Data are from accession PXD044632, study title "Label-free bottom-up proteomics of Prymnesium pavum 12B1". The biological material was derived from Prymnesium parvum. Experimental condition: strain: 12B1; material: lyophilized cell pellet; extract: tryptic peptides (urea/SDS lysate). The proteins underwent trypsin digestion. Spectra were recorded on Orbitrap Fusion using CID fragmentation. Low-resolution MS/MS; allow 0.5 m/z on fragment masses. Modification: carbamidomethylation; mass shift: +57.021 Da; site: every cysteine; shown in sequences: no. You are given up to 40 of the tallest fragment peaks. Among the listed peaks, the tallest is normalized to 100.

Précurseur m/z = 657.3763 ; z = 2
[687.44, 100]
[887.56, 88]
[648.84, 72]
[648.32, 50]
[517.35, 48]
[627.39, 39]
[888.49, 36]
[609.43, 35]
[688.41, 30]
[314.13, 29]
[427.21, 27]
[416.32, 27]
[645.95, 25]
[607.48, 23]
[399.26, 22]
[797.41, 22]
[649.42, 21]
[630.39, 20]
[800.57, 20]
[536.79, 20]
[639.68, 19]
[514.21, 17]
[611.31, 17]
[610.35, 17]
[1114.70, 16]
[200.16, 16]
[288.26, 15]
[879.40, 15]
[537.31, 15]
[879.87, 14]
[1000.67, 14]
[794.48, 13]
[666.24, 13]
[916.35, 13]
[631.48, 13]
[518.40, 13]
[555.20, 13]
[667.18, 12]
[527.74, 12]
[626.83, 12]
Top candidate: AQNISIGLTQIR
Confidence: secure, 99%
Mods: none; Chemical formula: C56H100N18O18; Precursor mass error: -6.3 ppm; Backbone bonds with an ion: 9 of 11; Protein's organism: Prymnesium parvum; Observed mass: 1312.738 Da; Order not shown by the fragments: A1-Q2, I11-R12
Matched peaks:
[687.44, 100] <y6+>
[887.56, 88] <y8+>
[648.84, 72] <prec-H2O++>
[648.32, 50] <n/a>
[517.35, 48] <y4+>
[627.39, 39] <b6+>
[888.49, 36] <y8+ iso1>
[609.43, 35] <b6-H2O+>
[688.41, 30] <y6+ iso1>
[314.13, 29] <b3+>
[427.21, 27] <b4+>
[416.32, 27] <y3+>
[645.95, 25] <n/a>
[607.48, 23] <n/a>
[399.26, 22] <a4+ or y3-NH3+>
[797.41, 22] <b8+>
[649.42, 21] <n/a>
[630.39, 20] <y5+>
[800.57, 20] <y7+>
[536.79, 20] <n/a>
[639.68, 19] <n/a>
[514.21, 17] <b5+>
[611.31, 17] <n/a>
[610.35, 17] <n/a>
[1114.70, 16] <y10+>
[200.16, 16] <b2+>
[288.26, 15] <y2+>
[879.40, 15] <n/a>
[537.31, 15] <n/a>
[879.87, 14] <n/a>
[1000.67, 14] <y9+>
[794.48, 13] <n/a>
[666.24, 13] <n/a>
[916.35, 13] <n/a>
[631.48, 13] <n/a>
[518.40, 13] <y4+ iso1>
[555.20, 13] <n/a>
[667.18, 12] <n/a>
[527.74, 12] <n/a>
[626.83, 12] <n/a>